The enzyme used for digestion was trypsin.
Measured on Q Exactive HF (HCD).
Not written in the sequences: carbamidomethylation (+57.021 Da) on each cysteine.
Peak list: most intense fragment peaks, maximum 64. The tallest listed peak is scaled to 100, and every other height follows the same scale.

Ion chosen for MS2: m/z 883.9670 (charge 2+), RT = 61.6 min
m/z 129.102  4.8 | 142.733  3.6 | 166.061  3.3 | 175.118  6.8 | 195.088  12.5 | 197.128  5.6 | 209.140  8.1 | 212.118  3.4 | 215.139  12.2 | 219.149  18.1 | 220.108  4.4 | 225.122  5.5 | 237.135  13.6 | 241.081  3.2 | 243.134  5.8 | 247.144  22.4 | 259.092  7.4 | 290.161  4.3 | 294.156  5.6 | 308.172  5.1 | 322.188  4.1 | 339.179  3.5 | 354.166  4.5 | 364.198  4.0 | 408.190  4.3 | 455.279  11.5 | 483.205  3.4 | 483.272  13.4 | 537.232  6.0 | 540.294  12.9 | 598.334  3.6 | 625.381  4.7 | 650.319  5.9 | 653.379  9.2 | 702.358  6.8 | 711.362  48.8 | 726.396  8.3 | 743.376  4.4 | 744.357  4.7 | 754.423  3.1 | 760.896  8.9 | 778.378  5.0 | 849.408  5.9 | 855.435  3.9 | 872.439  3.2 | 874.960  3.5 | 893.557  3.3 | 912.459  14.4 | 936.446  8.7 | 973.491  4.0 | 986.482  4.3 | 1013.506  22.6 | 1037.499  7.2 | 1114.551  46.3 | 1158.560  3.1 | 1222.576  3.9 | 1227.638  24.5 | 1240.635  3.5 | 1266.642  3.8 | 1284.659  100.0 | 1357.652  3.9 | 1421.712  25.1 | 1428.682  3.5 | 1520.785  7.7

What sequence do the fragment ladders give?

Neutral precursor mass: 1765.919 Da, from m/z 883.9670 at charge 2+.

The y ladder begins at 19.018 (water plus a proton) and is read from the C-terminus:
y1 175.118: +156.100 = R
y2 322.188: +147.070 = F
y4 598.334: +276.146 = a gap, perhaps L/I + Y
y5 726.396: +128.062 = Q
y6 855.435: +129.039 = E
y7 912.459: +57.024 = G
y8 1013.506: +101.047 = T
y9 1114.551: +101.045 = T
y10 1227.638: +113.087 = L/I
y11 1284.659: +57.021 = G
y12 1421.712: +137.053 = H
y13 1520.785: +99.073 = V
Taking the last y ion from MH+ leaves 246.14 = a gap, perhaps F + V

Here is the b series, read from the N-terminus and starting from a proton (1.007):
b2 247.144: +246.137 = a gap, perhaps F + V
b4 483.272: +236.128 = a gap, perhaps H + V
b5 540.294: +57.022 = G
b6 653.379: +113.085 = L/I
b7 754.423: +101.044 = T

Combined: (246.137 Da)VHGLTTGEQ(276.146 Da)FR. These steps give only the mass of each gap. Read L as L or I.

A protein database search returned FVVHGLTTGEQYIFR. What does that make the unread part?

FV weighs 246.137, for the gap of 246.137.
YI weighs 276.147, for the gap of 276.146.
Calculated mass 1765.915 Da; observed 1765.919 Da.

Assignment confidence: almost certain, 99%
What each peak is:
1284.659 → y11
711.362 → y12^2+
1114.551 → y9
1421.712 → y12
1227.638 → y10
1013.506 → y8
247.144 → b2
219.149 → a2
912.459 → y7
237.135 → int(VH)
483.272 → b4
540.294 → b5
195.088 → int(HG)
215.139 → int(LT)
455.279 → a4
653.379 → b6
760.896 → y13^2+
726.396 → y5
209.140 → int(VH-CO)
1520.785 → y13
175.118 → y1
702.358 → y12-H2O^2+
294.156 → int(VHG)
197.128 → int(LT-H2O)
308.172 → int(HGL)
625.381 → a6
322.188 → y2
855.435 → y6
1266.642 → y11-H2O
598.334 → y4
874.960 → precursor-H2O^2+
754.423 → b7
Likely co-fragmented peptide: ELEEISERLEEAGGATSAQIEM(+15.99)NK/3 at m/z 884.09, with b2 243.134, y3 408.190, y4 537.232, y5 650.319, y6 778.378, y7 849.408, y8 936.446, b8 986.482, y9 1037.499, y12 1222.576, b11 1357.652, b12 1428.682